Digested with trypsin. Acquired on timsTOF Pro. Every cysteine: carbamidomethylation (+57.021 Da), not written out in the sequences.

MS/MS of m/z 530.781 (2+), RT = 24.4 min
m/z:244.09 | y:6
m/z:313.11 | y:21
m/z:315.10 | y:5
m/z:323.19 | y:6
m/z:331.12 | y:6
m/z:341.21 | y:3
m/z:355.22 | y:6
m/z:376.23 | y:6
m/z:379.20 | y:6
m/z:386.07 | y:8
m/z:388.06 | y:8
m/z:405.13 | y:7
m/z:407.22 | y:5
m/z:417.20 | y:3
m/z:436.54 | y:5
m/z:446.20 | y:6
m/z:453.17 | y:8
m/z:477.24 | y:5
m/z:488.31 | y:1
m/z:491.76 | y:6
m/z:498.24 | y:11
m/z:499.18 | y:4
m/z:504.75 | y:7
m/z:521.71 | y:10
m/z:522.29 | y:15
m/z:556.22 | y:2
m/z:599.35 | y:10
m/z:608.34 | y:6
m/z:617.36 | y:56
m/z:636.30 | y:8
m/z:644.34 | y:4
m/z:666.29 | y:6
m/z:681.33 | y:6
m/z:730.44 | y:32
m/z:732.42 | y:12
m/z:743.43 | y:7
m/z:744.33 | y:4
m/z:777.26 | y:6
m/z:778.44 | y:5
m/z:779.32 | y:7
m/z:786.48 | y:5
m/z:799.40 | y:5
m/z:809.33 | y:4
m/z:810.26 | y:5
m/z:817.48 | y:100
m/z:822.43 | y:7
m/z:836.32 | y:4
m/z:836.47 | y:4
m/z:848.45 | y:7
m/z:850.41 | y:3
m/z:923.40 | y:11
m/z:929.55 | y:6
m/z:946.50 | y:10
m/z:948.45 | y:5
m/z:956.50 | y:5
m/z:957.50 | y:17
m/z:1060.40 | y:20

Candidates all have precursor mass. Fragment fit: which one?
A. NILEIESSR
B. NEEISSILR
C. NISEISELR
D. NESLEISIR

The answer is NESLEISIR, option D. b and y ions matched: 1 for A, 3 for B, 2 for C and 6 for D.

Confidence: very strong
Peak annotations: 244.09 b2, 313.11 b3-H2O, 331.12 b3, 488.31 y4, 556.22 b5-NH3, 599.35 y5-H2O, 617.36 y5, 730.44 y6, 817.48 y7, 946.50 y8